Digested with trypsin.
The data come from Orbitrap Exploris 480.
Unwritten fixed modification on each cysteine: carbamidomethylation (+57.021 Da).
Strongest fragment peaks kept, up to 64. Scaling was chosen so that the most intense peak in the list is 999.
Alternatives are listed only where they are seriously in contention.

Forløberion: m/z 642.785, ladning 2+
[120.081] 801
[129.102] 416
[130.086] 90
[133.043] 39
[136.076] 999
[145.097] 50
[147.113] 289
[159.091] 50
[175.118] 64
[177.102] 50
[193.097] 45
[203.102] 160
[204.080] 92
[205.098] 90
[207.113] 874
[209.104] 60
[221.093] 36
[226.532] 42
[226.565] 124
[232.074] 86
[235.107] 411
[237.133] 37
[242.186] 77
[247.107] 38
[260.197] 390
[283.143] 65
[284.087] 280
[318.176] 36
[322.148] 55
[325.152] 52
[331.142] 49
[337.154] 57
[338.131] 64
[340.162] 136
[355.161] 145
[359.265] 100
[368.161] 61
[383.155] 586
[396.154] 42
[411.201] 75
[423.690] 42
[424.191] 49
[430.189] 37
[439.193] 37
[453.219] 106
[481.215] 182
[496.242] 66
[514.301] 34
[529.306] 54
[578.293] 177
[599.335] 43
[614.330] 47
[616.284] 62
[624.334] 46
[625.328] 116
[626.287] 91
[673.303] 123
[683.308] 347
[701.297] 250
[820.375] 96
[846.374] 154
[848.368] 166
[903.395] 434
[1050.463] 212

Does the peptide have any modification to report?
No modification to report.

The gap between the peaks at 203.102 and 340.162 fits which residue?
Gap of 137.060 observed, consistent with residue mass 137.059 for histidine (H).

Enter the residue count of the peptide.
12 amino acid residues.

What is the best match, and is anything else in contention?
AYFGYGSQAHPS (confident, 99%)

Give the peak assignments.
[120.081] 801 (imm(F))
[129.102] 416 (?)
[130.086] 90 (?)
[133.043] 39 (?)
[136.076] 999 (imm(Y))
[145.097] 50 (?)
[147.113] 289 (?)
[159.091] 50 (?)
[175.118] 64 (?)
[177.102] 50 (int FG-CO)
[193.097] 45 (int GY-CO)
[203.102] 160 (y2)
[204.080] 92 (?)
[205.098] 90 (int FG)
[207.113] 874 (a2)
[209.104] 60 (int AH)
[221.093] 36 (int GY)
[226.532] 42 (?)
[226.565] 124 (?)
[232.074] 86 (?)
[235.107] 411 (b2)
[237.133] 37 (?)
[242.186] 77 (?)
[247.107] 38 (?)
[260.197] 390 (?)
[283.143] 65 (?)
[284.087] 280 (?)
[318.176] 36 (?)
[322.148] 55 (y3-H2O)
[325.152] 52 (?)
[331.142] 49 (?)
[337.154] 57 (?)
[338.131] 64 (?)
[340.162] 136 (y3)
[355.161] 145 (?)
[359.265] 100 (?)
[368.161] 61 (int YFG)
[383.155] 586 (?)
[396.154] 42 (?)
[411.201] 75 (y4)
[423.690] 42 (y8^2)
[424.191] 49 (int SQAH)
[430.189] 37 (?)
[439.193] 37 (b4)
[453.219] 106 (?)
[481.215] 182 (?)
[496.242] 66 (?)
[514.301] 34 (?)
[529.306] 54 (?)
[578.293] 177 (?)
[599.335] 43 (?)
[614.330] 47 (?)
[616.284] 62 (?)
[624.334] 46 (?)
[625.328] 116 (?)
[626.287] 91 (y6)
[673.303] 123 (?)
[683.308] 347 (y7)
[701.297] 250 (?)
[820.375] 96 (?)
[846.374] 154 (y8)
[848.368] 166 (?)
[903.395] 434 (y9)
[1050.463] 212 (y10)

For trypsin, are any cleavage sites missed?
None present.

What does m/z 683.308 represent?
The m/z 683.308 peak is y7, meaning the last 7 residues (GSQAHPS), charge 1+.

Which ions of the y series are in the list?
y2, y3, y4, y6, y7, y8, y9 and y10.

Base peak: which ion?
m/z 136.076 corresponds to imm(Y), i.e. the immonium ion of tyrosine.